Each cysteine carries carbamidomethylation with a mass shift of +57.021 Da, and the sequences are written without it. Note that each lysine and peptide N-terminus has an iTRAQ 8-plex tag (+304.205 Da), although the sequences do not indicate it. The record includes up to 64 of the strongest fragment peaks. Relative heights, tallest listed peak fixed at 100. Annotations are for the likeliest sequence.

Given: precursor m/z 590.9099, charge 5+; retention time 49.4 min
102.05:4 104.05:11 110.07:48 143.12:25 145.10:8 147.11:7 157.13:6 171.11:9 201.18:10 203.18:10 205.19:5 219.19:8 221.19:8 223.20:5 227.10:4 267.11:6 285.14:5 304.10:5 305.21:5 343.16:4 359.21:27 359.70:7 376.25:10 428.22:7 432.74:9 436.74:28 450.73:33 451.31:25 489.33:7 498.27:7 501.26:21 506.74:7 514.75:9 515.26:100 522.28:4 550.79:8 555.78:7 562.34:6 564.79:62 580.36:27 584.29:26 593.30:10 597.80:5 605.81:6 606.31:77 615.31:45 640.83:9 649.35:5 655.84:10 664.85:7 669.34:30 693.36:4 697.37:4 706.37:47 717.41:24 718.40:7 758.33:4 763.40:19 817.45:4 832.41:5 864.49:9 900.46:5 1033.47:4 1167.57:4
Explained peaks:
102.05	imm E
104.05	imm M
110.07	imm H
143.12	int IG-CO
171.11	int IG
267.11	int HE
285.14	int FH
304.10	int GDM
343.16	int GIGD
359.21	y3++
376.25	b1+
432.74	y4++
450.73	b5++
451.31	y1+
489.33	b2+
498.27	y5++
506.74	b6-NH3++
515.26	b6++
555.78	y6++
562.34	y2-H2O+
564.79	b7++
580.36	y2+
584.29	y7++
606.31	b8-H2O++
615.31	b8++
640.83	y8++
649.35	b3+
655.84	b9-H2O++
664.85	b9++
669.34	y9++
706.37	b10-H2O++
717.41	y3+
763.40	b4+
864.49	y4+
900.46	b5+
1167.57	y7+
Candidates, best first: {"ALCNHEVTVTAIGIGDMFHEK": "confident, 99%"}
Modified residues: only the fixed ones
Elemental formula: C115[13C]14H208N34[15N]2O38S2
Theoretical neutral mass: 2949.5302 Da
Cleavages seen: 18 of 20
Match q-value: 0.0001
Source protein: Collagen type VI alpha 2 chain (COL6A2, A0A8C2P5N3)
Residues: 819-839
Protein's organism: Capra hircus
Precursor neutral mass: 2949.513 Da
Residues the ladder does not order: T10-I12

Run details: Organism(s): Capra hircus. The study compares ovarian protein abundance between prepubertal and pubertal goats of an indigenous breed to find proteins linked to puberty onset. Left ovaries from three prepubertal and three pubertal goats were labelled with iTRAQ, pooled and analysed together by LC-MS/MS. Sample conditions: strain: Anhui white goat; material: ovary; itraq mix: prepubertal and pubertal ovaries. Enzymatic digestion was performed using trypsin. Instrument = Q Exactive HF.